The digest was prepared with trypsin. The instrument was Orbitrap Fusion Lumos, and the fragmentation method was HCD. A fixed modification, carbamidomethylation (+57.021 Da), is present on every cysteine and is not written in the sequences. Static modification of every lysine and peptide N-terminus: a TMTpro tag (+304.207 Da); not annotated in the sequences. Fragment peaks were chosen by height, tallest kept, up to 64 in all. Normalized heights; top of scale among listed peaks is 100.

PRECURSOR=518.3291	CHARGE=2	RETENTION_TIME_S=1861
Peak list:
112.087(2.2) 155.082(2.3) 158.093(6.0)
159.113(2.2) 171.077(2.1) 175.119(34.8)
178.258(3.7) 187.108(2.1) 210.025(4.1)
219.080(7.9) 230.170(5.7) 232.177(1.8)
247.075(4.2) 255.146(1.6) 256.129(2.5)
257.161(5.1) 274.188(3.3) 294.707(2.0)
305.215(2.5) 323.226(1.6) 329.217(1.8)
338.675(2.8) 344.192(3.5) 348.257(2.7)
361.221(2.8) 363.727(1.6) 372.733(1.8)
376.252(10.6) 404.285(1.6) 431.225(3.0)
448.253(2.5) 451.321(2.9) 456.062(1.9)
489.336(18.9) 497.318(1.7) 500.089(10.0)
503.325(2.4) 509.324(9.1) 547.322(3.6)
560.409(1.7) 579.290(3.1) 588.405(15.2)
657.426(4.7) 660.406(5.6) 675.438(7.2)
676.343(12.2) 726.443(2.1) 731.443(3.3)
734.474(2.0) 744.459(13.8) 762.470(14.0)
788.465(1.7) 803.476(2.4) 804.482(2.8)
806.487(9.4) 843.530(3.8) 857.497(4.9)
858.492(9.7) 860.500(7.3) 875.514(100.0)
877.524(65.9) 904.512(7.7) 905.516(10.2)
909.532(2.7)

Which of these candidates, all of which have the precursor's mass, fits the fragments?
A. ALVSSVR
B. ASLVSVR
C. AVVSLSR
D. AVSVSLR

ALVSSVR, listed as A. Count the b and y ions that match: 11 for A, 7 for B, 3 for C and 3 for D.

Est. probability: 99%
Marked peaks:
112.087 → immonium R-17
158.093 → y1-17
175.119 → y1
257.161 → y2-17
274.188 → y2
305.215 → whole tag
344.192 → y3-17
348.257 → a1
361.221 → y3
376.252 → b1
431.225 → y4-17
448.253 → y4
489.336 → b2
509.324 → p-18^2
547.322 → y5
560.409 → a3
588.405 → b3
657.426 → b4-18
660.406 → y6
675.438 → b4
734.474 → a5
744.459 → b5-18
762.470 → b5
843.530 → b6-18